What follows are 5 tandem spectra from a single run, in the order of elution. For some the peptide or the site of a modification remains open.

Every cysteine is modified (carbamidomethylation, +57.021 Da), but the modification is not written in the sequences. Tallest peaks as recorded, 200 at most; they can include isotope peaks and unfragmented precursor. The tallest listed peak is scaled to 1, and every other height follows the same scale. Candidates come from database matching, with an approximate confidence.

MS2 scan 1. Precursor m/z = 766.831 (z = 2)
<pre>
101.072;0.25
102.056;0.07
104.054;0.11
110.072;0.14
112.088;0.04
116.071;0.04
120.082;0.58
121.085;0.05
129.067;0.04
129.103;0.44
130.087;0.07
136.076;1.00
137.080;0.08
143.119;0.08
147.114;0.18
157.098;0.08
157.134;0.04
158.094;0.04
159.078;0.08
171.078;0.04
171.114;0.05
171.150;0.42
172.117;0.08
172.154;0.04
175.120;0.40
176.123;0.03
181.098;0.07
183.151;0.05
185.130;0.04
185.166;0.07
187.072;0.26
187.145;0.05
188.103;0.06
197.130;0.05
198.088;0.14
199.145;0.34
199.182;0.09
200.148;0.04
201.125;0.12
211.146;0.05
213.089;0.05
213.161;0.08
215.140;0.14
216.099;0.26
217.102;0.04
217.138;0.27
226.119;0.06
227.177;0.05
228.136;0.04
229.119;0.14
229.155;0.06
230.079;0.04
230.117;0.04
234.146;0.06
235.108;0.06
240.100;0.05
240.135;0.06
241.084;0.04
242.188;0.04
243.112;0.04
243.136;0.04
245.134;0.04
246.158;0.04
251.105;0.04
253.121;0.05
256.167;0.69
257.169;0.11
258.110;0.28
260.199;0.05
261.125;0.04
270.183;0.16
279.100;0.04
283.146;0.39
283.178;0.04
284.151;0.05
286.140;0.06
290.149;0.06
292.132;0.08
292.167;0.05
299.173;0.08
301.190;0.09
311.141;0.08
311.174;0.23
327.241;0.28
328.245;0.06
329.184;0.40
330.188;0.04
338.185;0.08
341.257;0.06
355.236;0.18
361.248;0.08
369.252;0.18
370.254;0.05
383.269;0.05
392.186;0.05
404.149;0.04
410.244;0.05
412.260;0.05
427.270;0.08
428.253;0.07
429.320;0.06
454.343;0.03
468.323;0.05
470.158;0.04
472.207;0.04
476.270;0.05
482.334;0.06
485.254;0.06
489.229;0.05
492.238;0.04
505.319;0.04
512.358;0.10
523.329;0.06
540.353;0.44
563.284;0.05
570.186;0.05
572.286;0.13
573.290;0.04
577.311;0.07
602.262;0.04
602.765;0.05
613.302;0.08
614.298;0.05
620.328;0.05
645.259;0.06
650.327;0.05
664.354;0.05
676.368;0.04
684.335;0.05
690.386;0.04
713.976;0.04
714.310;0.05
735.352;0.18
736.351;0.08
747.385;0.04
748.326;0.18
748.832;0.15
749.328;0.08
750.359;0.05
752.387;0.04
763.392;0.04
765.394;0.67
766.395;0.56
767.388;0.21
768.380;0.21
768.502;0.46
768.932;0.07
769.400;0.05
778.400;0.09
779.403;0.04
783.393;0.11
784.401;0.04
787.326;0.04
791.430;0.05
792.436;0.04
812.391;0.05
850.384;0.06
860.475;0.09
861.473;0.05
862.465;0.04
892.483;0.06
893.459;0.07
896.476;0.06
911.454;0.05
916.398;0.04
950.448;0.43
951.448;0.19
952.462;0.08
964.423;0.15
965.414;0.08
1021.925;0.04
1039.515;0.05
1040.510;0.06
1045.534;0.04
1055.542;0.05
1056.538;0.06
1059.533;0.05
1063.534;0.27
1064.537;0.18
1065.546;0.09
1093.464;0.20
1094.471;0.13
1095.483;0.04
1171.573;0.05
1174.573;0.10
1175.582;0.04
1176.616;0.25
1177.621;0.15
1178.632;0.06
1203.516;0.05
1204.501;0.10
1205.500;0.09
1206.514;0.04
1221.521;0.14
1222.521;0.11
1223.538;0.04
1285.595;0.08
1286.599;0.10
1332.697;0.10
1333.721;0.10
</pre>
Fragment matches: 101.072 imm Q, 102.056 imm E, 112.088 imm R-17, 120.082 imm F, 121.085 imm F M+1, 136.076 imm Y, 137.080 imm Y M+1, 158.094 y1-17, 175.120 y1, 176.123 y1 M+1, 283.146 a2, 284.151 a2 M+1, 311.141 b2, 338.185 y2, 485.254 y3, 572.286 y4, 573.290 y4 M+1, 602.262 y9-18^2+, 602.765 y9-18^2+ M+1, 735.352 y5, 736.351 y5 M+1, 850.384 y6, 964.423 y7, 1093.464 y8, 1094.471 y8 M+1, 1095.483 y8 M+2, 1203.516 y9-18, 1204.501 y9-17, 1205.500 y9-17 M+1, 1206.514 y9-17 M+2, 1221.521 y9, 1222.521 y9 M+1
Putative peptide: FYQENDYSFYR picked at isotope +1 (99%)
Intensity explained: 22%
Cleavages seen: 9 of 10
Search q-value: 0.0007
Protein: PhoD-like phosphatase domain-containing protein (CAALFM_C504950CA, A0A1D8PP33)
Species: Candida albicans

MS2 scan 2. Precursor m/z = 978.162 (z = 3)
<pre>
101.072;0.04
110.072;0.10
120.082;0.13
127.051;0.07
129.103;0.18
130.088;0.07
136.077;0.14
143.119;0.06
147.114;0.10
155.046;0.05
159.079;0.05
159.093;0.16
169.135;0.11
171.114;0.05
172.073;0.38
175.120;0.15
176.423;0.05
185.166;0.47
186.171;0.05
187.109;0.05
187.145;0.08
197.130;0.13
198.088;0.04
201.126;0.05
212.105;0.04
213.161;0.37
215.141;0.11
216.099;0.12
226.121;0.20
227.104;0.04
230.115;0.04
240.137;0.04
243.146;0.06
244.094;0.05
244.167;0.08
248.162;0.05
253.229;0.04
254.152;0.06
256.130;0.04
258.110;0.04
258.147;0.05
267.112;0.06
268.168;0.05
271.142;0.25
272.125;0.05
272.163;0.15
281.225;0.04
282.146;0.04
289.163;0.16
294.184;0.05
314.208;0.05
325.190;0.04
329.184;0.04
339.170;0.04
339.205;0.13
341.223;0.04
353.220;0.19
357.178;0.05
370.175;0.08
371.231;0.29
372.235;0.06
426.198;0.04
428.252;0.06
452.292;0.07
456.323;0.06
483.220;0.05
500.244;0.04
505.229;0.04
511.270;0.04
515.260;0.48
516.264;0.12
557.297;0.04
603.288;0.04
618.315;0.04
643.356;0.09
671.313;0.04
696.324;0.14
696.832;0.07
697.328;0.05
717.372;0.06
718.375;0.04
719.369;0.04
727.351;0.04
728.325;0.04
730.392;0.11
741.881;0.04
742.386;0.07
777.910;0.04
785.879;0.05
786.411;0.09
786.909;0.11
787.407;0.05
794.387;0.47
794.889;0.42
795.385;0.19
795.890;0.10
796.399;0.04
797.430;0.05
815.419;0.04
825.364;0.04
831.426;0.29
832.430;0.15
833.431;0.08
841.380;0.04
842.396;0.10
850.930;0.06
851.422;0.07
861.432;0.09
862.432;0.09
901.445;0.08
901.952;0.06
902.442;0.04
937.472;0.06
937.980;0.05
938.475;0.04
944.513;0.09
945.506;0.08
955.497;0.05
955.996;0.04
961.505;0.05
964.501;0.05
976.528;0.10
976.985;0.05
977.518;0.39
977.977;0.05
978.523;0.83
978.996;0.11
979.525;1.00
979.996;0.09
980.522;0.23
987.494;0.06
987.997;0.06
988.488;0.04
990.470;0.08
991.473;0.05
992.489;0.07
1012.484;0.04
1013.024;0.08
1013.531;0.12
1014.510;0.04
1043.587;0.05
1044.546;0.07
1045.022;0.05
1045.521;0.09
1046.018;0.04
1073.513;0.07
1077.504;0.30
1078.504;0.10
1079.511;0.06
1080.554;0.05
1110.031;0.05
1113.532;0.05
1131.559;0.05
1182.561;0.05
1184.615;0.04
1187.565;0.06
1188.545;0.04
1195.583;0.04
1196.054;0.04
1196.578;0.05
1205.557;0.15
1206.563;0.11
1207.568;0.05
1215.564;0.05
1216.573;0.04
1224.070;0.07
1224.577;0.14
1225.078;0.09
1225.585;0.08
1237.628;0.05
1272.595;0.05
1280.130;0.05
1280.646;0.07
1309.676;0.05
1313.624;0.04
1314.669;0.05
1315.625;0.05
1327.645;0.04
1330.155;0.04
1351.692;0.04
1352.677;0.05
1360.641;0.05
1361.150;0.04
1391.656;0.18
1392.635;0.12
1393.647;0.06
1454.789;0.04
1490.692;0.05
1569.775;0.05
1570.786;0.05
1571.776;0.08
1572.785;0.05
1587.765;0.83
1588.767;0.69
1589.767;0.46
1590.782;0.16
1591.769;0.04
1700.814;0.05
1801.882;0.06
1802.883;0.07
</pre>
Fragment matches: 101.072 imm Q, 143.119 internal GI-28, 159.079 internal TG, 159.093 imm W, 169.135 internal PV-28, 171.114 internal GI, 172.073 internal GN, 175.120 y1, 185.166 a2, 186.171 a2 M+1, 187.145 internal IT-28, 197.130 internal PV, 198.088 internal NT-18, 213.161 b2, 215.141 internal IT, 216.099 internal NT, 227.104 internal PE, 244.094 internal EN, 254.152 internal ITG-18, 272.163 internal ITG, 289.163 y2, 314.208 b3, 329.184 internal TGIG, 353.220 b4-18, 371.231 b4, 372.235 b4 M+1, 511.270 internal PVWQ, 515.260 y4, 516.264 y4 M+1, 603.288 y10^2+, 643.356 y5, 696.324 y11^2+, 730.392 y6, 785.879 y13-17^2+, 794.387 y13^2+, 794.889 y13^2+ M+1, 795.385 y13^2+ M+2, 795.890 y13^2+ M+3, 850.930 y14^2+, 861.432 y7, 862.432 y7 M+1, 901.445 y15^2+, 901.952 y15^2+ M+1, 987.494 y17^2+, 987.997 y17^2+ M+1, 990.470 y8, 991.473 y8 M+1, 1077.504 y9, 1078.504 y9 M+1, 1079.511 y9 M+2, 1110.031 y19^2+, 1187.565 y10-18, 1188.545 y10-17, 1195.583 y21^2+, 1205.557 y10, 1206.563 y10 M+1, 1207.568 y10 M+2, 1215.564 y22-17^2+, 1224.070 y22^2+, 1224.577 y22^2+ M+1, 1225.078 y22^2+ M+2, 1225.585 y22^2+ M+3, 1391.656 y11, 1490.692 y12, 1569.775 y13-18, 1570.786 y13-18 M+1, 1571.776 y13-18 M+2, 1572.785 y13-18 M+3, 1587.765 y13, 1588.767 y13 M+1, 1589.767 y13 M+2, 1590.782 y13 M+3, 1801.882 y15, 1802.883 y15 M+1
Putative peptide: VITGIGNGMNTATIPVWQSEMSKPENR picked at isotope +2 (50%); or VITGIGN[Deamidated]GMNTATIPVWQSEMSKPENR picked at isotope +1 (30%); or VITGIGNGMN[Deamidated]TATIPVWQSEMSKPENR picked at isotope +1 (15%)
Protein: Glucose-inactivated glycerol proton symporter (HGT10, Q5A8J5)
Species: Candida albicans

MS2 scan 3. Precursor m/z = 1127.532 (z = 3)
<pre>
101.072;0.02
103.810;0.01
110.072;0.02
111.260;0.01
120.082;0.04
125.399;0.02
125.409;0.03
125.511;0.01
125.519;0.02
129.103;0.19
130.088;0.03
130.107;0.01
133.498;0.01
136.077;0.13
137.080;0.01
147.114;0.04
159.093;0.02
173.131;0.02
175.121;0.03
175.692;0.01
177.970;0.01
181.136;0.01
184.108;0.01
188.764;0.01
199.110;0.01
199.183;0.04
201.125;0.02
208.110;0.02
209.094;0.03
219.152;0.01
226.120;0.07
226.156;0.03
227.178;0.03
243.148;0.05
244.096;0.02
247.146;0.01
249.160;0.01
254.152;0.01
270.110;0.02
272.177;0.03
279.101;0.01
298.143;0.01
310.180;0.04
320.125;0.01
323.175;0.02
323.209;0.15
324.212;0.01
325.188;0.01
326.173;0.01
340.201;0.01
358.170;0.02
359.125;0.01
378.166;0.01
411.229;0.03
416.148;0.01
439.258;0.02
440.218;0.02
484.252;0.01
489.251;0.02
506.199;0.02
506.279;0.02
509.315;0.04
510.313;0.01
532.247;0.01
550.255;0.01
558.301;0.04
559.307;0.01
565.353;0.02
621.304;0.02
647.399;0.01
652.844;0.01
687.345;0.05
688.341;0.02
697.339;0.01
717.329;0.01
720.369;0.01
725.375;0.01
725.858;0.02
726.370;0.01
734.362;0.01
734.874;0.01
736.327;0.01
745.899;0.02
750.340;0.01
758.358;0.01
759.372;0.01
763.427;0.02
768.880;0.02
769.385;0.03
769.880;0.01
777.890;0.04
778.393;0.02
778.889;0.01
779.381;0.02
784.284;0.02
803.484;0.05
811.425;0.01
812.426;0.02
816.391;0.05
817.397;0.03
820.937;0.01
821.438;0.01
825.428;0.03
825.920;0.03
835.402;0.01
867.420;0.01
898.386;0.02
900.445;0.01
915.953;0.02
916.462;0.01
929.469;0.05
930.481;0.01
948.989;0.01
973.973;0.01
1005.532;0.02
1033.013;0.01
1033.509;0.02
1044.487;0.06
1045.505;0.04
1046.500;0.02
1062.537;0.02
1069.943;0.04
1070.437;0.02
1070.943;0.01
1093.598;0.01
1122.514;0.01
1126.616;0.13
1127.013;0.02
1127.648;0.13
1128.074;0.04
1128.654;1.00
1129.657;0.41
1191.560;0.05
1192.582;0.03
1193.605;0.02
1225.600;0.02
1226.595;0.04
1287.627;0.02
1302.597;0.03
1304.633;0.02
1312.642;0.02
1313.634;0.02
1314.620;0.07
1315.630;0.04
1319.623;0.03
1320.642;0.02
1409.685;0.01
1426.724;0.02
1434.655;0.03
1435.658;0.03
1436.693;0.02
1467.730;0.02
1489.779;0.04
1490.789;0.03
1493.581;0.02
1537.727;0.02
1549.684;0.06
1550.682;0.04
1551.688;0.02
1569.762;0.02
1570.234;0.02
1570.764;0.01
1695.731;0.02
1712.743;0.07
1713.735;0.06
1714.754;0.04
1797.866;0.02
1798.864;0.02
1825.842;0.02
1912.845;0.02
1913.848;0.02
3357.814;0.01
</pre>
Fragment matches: 101.072 imm Q, 120.082 imm F, 129.103 y1-18, 130.088 y1-17, 130.107 y1-18 M+1, 136.077 imm Y, 137.080 imm Y M+1, 147.114 y1, 173.131 internal SI-28, 201.125 internal SI, 226.120 b2-17, 226.156 internal PK, 243.148 b2, 244.096 internal EN, 279.101 internal YD, 310.180 y2, 323.175 b3-17, 323.209 internal PPK, 324.212 internal PPK M+1, 325.188 internal PQV, 340.201 b3, 359.125 internal DEN, 411.229 y3, 416.148 internal DENG, 440.218 internal PQVD, 558.301 y4, 559.307 y4 M+1, 565.353 b5, 652.844 b12^2+, 687.345 y5, 725.375 b13-18^2+, 725.858 b13-17^2+, 734.362 b13^2+, 768.880 b14-18^2+, 769.385 b14-17^2+, 769.880 b14-17^2+ M+1, 777.890 b14^2+, 778.393 b14^2+ M+1, 778.889 b14^2+ M+2, 816.391 y6, 817.397 y6 M+1, 825.428 b15-18^2+, 915.953 b16^2+, 916.462 b16^2+ M+1, 929.469 y7, 930.481 y7 M+1, 1044.487 y8, 1191.560 y9, 1287.627 b12-17, 1302.597 y10-17, 1319.623 y10, 1434.655 y11, 1435.658 y11 M+1, 1467.730 b13, 1537.727 b14-17, 1549.684 y12, 1550.682 y12 M+1, 1551.688 y12 M+2, 1695.731 y13-17, 1712.743 y13, 1713.735 y13 M+1, 1825.842 y14, 1912.845 y15, 1913.848 y15 M+1
Putative peptide: KNPPKPQVDENGYSIYDDQFDLEEFTYK picked at isotope +1 (98%)
Intensity explained: 37%
Cleavages seen: 19 of 27
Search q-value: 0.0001
Protein: Very long-chain fatty acid transport protein (FAT1, Q59NN4)
Species: Candida albicans

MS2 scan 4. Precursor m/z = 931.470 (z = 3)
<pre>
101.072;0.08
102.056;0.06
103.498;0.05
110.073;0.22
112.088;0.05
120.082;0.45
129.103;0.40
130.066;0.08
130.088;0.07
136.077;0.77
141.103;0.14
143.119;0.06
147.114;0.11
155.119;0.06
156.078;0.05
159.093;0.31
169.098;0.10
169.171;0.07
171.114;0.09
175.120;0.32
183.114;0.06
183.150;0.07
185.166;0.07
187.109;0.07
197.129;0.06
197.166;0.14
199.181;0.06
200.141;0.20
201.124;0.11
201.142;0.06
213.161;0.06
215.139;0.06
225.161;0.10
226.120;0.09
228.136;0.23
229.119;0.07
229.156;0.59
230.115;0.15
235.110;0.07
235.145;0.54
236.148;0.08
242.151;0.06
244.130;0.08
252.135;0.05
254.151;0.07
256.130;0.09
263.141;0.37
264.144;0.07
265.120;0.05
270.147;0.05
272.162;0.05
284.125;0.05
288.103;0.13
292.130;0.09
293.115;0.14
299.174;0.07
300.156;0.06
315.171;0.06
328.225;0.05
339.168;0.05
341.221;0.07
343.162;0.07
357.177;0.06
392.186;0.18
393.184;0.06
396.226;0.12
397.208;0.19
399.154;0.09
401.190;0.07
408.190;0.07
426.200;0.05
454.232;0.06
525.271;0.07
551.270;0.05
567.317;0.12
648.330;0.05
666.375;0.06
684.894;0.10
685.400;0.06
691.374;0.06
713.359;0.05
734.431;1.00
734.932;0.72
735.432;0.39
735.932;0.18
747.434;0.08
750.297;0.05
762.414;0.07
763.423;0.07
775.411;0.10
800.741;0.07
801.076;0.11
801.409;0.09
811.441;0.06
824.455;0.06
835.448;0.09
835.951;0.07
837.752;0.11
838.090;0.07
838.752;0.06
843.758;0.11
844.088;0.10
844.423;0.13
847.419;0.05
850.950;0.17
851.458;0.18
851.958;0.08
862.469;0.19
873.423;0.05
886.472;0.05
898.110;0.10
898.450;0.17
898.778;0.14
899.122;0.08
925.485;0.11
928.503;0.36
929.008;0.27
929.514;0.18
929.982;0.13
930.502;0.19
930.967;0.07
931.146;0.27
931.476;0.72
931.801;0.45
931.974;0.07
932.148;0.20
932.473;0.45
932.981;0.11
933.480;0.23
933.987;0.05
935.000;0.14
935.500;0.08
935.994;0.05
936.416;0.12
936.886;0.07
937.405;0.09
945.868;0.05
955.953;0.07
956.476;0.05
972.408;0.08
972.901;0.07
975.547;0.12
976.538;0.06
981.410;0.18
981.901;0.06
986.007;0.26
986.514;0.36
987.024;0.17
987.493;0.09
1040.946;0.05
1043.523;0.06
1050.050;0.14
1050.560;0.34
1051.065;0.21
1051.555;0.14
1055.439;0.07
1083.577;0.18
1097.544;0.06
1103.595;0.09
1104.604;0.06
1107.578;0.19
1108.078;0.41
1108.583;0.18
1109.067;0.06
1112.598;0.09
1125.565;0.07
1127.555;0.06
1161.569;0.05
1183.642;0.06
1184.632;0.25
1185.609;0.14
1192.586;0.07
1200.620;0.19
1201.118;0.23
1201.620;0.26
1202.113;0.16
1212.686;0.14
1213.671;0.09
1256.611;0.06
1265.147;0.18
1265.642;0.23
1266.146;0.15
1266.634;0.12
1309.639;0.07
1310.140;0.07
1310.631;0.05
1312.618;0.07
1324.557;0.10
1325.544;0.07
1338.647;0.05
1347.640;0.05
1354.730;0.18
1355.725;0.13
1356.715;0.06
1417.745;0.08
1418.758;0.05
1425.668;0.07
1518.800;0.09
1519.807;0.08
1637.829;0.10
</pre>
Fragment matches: 102.056 imm E, 112.088 imm R-17, 120.082 imm F, 136.077 imm Y, 159.093 imm W, 175.120 y1, 235.145 a2, 236.148 a2 M+1, 263.141 b2, 264.144 b2 M+1, 339.168 internal NIE-18, 341.221 internal INL, 357.177 internal NIE, 392.186 b3, 684.894 y11^2+, 685.400 y11^2+ M+1, 734.431 y12^2+, 734.932 y12^2+ M+1, 735.432 y12^2+ M+2, 735.932 y12^2+ M+3, 775.411 y6, 835.448 y14^2+, 835.951 y14^2+ M+1, 843.758 y20^3+, 844.088 y20^3+ M+1, 844.423 y20^3+ M+2, 898.110 y21^3+, 898.450 y21^3+ M+1, 898.778 y21^3+ M+2, 928.503 y15^2+, 929.008 y15^2+ M+1, 929.514 y15^2+ M+2, 931.146 precursor^3+, 931.476 precursor^3+ M+1, 936.416 b7, 986.007 y16^2+, 986.514 y16^2+ M+1, 987.024 y16^2+ M+2, 1050.050 y17^2+, 1050.560 y17^2+ M+1, 1051.065 y17^2+ M+2, 1107.578 y18^2+, 1108.078 y18^2+ M+1, 1108.583 y18^2+ M+2, 1200.620 y19^2+, 1201.118 y19^2+ M+1, 1201.620 y19^2+ M+2, 1202.113 y19^2+ M+3, 1212.686 y10, 1256.611 y20-17^2+, 1265.147 y20^2+, 1265.642 y20^2+ M+1, 1266.146 y20^2+ M+2, 1324.557 b10
Putative peptide: VYEWDKDWSDVRPINLPFNIER picked at isotope +1 (99%)
Intensity explained: 47%
Cleavages seen: 13 of 21
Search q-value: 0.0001
Protein: Uncharacterized protein (CAALFM_C102490CA, Q5AIB5)
Species: Candida albicans

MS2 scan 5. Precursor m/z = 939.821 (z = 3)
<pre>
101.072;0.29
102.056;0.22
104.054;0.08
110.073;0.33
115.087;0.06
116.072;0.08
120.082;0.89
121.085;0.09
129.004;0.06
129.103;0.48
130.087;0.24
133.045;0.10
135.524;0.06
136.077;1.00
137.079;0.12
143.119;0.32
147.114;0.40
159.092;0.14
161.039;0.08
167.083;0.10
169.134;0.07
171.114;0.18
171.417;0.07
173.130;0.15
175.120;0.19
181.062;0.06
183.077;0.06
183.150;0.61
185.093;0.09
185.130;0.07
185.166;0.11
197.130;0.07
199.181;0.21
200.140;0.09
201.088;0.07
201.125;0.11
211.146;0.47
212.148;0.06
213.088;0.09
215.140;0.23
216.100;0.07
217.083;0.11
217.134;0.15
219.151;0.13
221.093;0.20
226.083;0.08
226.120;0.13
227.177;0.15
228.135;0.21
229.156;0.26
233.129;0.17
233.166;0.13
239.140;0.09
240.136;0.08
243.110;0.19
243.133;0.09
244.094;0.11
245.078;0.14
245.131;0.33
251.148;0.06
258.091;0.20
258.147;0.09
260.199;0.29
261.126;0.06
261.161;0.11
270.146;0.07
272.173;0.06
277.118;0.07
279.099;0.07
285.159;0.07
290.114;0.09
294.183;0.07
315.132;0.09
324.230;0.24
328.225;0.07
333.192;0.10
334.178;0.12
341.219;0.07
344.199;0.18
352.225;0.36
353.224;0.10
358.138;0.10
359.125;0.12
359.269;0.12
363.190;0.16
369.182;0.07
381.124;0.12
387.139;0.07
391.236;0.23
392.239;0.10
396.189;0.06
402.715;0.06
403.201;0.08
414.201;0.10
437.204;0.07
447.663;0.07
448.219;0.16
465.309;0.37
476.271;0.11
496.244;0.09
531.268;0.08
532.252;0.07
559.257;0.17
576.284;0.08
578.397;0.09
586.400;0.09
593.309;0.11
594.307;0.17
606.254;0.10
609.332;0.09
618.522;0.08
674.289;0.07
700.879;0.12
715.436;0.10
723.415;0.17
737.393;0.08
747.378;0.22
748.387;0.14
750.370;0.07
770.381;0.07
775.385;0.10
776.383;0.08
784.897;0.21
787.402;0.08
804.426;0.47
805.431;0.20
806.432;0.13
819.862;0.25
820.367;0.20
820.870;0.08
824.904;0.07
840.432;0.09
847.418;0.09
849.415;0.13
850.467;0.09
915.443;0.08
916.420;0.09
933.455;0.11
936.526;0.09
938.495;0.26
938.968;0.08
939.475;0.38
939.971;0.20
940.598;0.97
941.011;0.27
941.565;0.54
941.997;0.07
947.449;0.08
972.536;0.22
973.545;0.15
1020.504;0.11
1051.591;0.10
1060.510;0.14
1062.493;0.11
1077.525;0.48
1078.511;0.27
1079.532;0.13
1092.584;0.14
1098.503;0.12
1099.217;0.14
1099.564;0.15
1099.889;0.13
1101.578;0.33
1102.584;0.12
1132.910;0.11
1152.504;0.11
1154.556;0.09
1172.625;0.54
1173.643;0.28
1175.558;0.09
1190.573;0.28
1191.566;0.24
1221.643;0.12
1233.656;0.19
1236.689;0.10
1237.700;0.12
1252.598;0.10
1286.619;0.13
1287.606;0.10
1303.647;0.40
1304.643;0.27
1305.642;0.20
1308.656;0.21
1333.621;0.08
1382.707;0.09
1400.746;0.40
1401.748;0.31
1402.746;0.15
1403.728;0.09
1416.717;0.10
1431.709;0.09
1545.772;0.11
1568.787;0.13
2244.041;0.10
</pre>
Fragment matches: 101.072 imm Q, 102.056 imm E, 120.082 imm F, 121.085 imm F M+1, 129.103 y1-18, 130.087 y1-17, 147.114 y1, 199.181 a2, 227.177 b2, 240.136 internal LGS-18, 258.147 internal LGS, 294.183 y2, 324.230 internal ILP, 341.219 b3, 391.236 y3, 392.239 y3 M+1, 402.715 y7^2+, 414.201 internal PTNT, 700.879 y13^2+, 787.402 y7-17, 804.426 y7, 805.431 y7 M+1, 806.432 y7 M+2, 916.420 b8-17, 1020.504 y9, 1060.510 y10-17, 1062.493 b9, 1077.525 y10, 1400.746 y13, 1401.748 y13 M+1, 1402.746 y13 M+2, 1416.717 b12
Putative peptide: LINEDFNSEQILPILGSEPTNTPFK picked at isotope +1 (90%)
Intensity explained: 22%
Cleavages seen: 10 of 24
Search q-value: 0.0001
Protein: Phosphatidyl synthase (CAALFM_C105160CA, A0A1D8PDH0)
Species: Candida albicans

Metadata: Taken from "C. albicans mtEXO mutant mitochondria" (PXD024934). The analysed material came from Candida albicans. The sample: material: isolated mitochondria; extract: FASP trypsin digest. Digested with trypsin. Fragmentation by HCD; spectra measured on LTQ Orbitrap Elite.